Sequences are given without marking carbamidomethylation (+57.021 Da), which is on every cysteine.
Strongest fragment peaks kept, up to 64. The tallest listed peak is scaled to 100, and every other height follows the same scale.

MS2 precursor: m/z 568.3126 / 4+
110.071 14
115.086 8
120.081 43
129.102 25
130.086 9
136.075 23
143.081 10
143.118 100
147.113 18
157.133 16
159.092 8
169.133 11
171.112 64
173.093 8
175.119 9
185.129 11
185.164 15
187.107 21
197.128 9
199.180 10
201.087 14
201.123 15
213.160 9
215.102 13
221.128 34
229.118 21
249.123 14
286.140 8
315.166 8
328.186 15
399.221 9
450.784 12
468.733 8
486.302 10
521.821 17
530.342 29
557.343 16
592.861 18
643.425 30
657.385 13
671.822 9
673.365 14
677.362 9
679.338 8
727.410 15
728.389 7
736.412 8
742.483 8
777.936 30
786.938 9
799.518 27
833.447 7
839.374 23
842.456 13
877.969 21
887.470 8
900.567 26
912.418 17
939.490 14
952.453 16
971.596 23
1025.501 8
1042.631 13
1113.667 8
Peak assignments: 115.086 int. AA-CO; 129.102 y1-H2O; 130.086 y1-NH3; 143.081 int. AA; 143.118 a2; 147.113 y1; 171.112 b2; 173.093 int. AT; 185.164 int. VL-CO; 187.107 int. DV-CO; 201.087 int. AE; 201.123 int. LD-CO; 213.160 int. VL; 215.102 int. DV; 229.118 int. LD; 286.140 int. DVA; 315.166 int. AAAT; 328.186 int. VLD; 399.221 b4; 450.784 y9 2+; 486.302 y10 2+; 521.821 y11 2+; 530.342 y5; 557.343 y12 2+; 592.861 y13 2+; 643.425 y6; 657.385 y14 2+; 727.410 y16-H2O 2+; 736.412 y16 2+; 742.483 y7; 777.936 y17-H2O 2+; 786.938 y17 2+; 799.518 y8; 842.456 y18-H2O 2+; 877.969 y19-H2O 2+; 900.567 y9; 939.490 b10-H2O; 971.596 y10; 1042.631 y11; 1113.667 y12
Top hit: AVLDVAETGTEAAAATGVIGGIRK (0.99)
Molecular formula: C97H168N28O34; Calculated mass: 2269.2278 Da; Mass error: -2.9 ppm; Explained intensity: 69%; Cleavages seen: 15 of 23; Source protein: Serine protease inhibitor A3K (Serpina3k, P07759); Taxon: Mus musculus; Neutral mass: 2269.221 Da

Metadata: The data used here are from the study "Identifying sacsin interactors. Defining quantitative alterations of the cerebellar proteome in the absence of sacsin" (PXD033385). Organisms in this study: Homo sapiens and Mus musculus. Sample conditions: strain: C57BL/6; material: cerebellum; genotype: Sacs knockout; extract: whole tissue lysate (8 M urea); method: Orbitrap Exploris 480. Enzyme: trypsin. Which fragmentation method? HCD.